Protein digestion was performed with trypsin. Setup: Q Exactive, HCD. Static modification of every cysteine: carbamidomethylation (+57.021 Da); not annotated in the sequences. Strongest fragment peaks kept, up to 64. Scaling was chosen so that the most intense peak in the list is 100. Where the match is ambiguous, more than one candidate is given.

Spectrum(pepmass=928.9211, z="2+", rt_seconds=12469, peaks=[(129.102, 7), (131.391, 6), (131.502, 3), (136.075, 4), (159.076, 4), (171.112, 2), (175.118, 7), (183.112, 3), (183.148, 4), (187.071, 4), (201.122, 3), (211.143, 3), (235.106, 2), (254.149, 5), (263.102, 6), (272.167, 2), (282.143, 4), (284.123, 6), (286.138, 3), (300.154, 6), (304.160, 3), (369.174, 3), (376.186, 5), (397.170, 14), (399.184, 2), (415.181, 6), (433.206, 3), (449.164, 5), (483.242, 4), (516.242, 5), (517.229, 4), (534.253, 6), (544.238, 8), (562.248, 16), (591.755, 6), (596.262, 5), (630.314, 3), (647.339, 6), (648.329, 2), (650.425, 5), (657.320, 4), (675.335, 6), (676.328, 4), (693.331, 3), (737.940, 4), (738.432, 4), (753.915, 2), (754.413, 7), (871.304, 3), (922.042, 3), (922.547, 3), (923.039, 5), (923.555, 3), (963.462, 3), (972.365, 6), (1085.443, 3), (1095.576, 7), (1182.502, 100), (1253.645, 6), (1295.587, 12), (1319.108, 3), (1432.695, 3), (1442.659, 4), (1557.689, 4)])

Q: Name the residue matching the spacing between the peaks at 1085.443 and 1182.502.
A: For a gap of 97.059, the match is proline (P), with residue mass 97.053.

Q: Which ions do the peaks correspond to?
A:
175.118 → y1 +R
304.160 → y2 +E
433.206 → y3 +E
596.262 → y4 +Y
972.365 → y7 +TCD
1085.443 → y8 +L
1182.502 → y9 +P
591.755 → y9++
1295.587 → y10 +L
1442.659 → y11 +F
1557.689 → y12 +D
187.071 → b2 +EG
300.154 → b3 +I
415.181 → b4 +D
562.248 → b5 +F
675.335 → b6 +L
282.143 → b3-H2O
397.170 → b4-H2O
544.238 → b5-H2O
657.320 → b6-H2O
159.076 → a2
534.253 → a5
647.339 → a6
171.112 → internal GI
183.148 → internal LP-CO
211.143 → internal LP
235.106 → internal DF-CO
263.102 → internal DF
286.138 → internal GID
376.186 → internal IDF
136.075 → imm(Y)

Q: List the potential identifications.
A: EGIDFLPLTCDYEER, near certain, 99%

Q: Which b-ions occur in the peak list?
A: b2, b3, b4, b5 and b6.

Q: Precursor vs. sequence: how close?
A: The calculated m/z comes out at 928.9222, for an error of -1.2 ppm.